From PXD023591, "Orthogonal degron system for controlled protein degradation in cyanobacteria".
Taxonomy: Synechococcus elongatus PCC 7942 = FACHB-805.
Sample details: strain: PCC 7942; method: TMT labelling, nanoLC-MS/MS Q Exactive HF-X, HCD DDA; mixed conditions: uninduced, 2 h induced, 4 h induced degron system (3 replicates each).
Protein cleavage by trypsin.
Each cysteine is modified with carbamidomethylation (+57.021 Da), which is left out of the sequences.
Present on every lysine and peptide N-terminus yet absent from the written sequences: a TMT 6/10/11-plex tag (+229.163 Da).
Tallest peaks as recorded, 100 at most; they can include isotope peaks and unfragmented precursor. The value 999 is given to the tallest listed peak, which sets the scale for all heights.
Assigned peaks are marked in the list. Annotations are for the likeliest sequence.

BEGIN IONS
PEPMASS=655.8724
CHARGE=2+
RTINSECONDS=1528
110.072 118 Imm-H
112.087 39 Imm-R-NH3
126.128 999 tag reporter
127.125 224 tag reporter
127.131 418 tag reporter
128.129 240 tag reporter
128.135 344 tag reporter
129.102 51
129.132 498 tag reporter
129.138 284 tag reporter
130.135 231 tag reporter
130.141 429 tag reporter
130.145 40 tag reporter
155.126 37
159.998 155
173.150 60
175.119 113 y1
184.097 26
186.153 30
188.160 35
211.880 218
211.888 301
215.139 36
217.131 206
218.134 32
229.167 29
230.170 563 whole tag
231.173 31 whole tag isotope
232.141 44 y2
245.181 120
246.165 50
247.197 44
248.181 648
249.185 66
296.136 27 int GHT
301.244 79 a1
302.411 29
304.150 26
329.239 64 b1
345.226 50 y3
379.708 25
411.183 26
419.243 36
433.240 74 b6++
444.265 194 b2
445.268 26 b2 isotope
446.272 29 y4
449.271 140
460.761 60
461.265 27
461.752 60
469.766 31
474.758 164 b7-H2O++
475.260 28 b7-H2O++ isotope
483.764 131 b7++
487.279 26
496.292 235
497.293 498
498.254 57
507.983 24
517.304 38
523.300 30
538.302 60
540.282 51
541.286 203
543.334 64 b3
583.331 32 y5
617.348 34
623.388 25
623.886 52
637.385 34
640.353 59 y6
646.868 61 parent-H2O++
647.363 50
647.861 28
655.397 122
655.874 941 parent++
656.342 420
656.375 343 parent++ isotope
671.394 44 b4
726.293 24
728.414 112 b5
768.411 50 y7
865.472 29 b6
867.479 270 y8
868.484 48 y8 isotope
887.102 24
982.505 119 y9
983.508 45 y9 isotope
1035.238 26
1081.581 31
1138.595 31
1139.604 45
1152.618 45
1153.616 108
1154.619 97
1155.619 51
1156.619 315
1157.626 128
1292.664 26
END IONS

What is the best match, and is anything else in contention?
  VDVQGHTIGR (prob. 0.99)

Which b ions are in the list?
b1, b2, b3, b4, b5, b6 and b7.

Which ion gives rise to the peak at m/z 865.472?
m/z 865.472 represents b6, namely the first 6 residues (VDVQGH), charge 1+.